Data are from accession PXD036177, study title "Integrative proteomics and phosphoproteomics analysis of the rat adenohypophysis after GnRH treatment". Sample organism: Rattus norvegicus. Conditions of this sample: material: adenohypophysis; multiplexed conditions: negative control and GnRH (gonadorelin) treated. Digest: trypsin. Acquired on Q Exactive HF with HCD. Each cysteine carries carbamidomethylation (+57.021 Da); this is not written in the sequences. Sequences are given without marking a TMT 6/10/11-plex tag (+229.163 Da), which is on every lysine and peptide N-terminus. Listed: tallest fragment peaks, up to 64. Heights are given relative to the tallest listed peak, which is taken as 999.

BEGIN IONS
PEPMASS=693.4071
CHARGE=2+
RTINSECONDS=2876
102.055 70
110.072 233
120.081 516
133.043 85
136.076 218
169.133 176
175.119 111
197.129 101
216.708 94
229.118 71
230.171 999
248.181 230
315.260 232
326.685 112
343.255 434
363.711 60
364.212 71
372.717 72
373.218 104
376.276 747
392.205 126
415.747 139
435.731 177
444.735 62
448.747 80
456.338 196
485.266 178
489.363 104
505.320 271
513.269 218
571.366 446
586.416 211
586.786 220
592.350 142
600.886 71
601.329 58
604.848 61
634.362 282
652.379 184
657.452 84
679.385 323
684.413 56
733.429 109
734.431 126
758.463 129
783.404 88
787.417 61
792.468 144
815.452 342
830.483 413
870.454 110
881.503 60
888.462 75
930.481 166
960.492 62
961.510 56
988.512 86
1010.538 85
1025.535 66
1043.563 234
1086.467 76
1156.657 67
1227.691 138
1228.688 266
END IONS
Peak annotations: 230.171 is tag ion; 376.276 is y(1); 120.081 is imm(F); 571.366 is b(3); 343.255 is b(1); 815.452 is y(4); 505.320 is y(2); 1043.563 is y(6); 315.260 is a(1); 136.076 is imm(Y); 456.338 is b(2); 930.481 is y(5); 734.431 is b(4); 1010.538 is b(6); 102.055 is imm(E); 881.503 is b(5)
Possible sequences:
1) IIDYFEK: 50%
2) LIDYFEK: 50%
Mass alone cannot separate the I and L versions.
Neutral mass: 1384.800 Da